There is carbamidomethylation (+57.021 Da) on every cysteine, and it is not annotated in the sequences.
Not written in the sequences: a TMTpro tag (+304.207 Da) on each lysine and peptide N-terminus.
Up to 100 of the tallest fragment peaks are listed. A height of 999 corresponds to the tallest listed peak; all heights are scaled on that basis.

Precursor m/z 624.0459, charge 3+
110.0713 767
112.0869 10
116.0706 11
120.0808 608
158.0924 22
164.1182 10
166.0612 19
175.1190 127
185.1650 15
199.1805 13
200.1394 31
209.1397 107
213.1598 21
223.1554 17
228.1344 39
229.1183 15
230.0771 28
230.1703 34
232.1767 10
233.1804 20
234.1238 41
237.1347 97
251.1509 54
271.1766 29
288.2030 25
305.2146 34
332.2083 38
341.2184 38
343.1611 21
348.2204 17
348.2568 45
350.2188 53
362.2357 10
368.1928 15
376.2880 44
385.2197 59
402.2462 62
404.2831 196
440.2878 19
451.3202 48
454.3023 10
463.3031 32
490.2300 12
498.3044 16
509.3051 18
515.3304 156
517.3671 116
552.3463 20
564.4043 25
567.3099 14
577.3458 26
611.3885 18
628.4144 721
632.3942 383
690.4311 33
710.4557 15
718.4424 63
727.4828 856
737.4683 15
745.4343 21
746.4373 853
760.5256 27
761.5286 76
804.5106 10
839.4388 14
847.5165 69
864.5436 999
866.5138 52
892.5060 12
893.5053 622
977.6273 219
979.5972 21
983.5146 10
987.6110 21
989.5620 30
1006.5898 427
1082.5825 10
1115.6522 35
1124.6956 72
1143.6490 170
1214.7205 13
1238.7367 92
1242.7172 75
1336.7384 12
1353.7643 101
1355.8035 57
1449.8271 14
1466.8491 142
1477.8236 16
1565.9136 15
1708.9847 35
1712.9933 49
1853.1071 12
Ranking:
#1 VLDNFLHVLINIR - 0.99
Explained intensity: 91%
Backbone bonds with an ion: 12 of 12
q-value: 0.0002
From protein: Protein-serine/threonine kinase (Pdk3, A6IPZ9)
Protein positions: 104-116
Species: Rattus norvegicus
Residues whose order the peaks leave open: none
Fragment assignments:
175.12 → y1
288.20 → y2
402.25 → y3
515.33 → y4
628.41 → y5
727.48 → y6
864.54 → y7
977.63 → y8
1124.70 → y9
1238.74 → y10
1353.76 → y11
1466.85 → y12
404.28 → b1
517.37 → b2
632.39 → b3
746.44 → b4
893.51 → b5
1006.59 → b6
1143.65 → b7
1242.72 → b8
1355.80 → b9
158.09 → y1-NH3
271.18 → y2-NH3
385.22 → y3-NH3
498.30 → y4-NH3
611.39 → y5-NH3
710.46 → y6-NH3
847.52 → y7-NH3
1336.74 → y11-NH3
1449.83 → y12-NH3
989.56 → b6-NH3
1565.91 → b11-NH3
376.29 → a1
718.44 → a4
1115.65 → a7
1214.72 → a8
185.17 → int(VL-CO)
200.14 → int(IN-CO)
209.14 → int(HV-CO)
213.16 → int(VL)
223.16 → int(LH-CO)
228.13 → int(IN)
229.12 → int(LD)
230.08 → int(DN)
237.13 → int(HV)
251.15 → int(LH)
341.22 → int(LIN)
343.16 → int(LDN)
350.22 → int(LHV)
440.29 → int(VLIN)
454.30 → int(LINI)
463.30 → int(LHVL)
490.23 → int(LDNF)
110.07 → Imm-H
112.09 → Imm-R-NH3
120.08 → Imm-F
305.21 → whole tag

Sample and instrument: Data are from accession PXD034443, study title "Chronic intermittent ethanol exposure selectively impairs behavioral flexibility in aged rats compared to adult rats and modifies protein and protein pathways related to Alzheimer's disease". Organism of origin: Rattus norvegicus. Sample conditions: material: hippocampus; time: aged (70 weeks old at start); tmt mix: ethanol gavage and water gavage rats; fraction: 7. The proteins had been digested by trypsin. Mass spectrometer used: Q Exactive HF.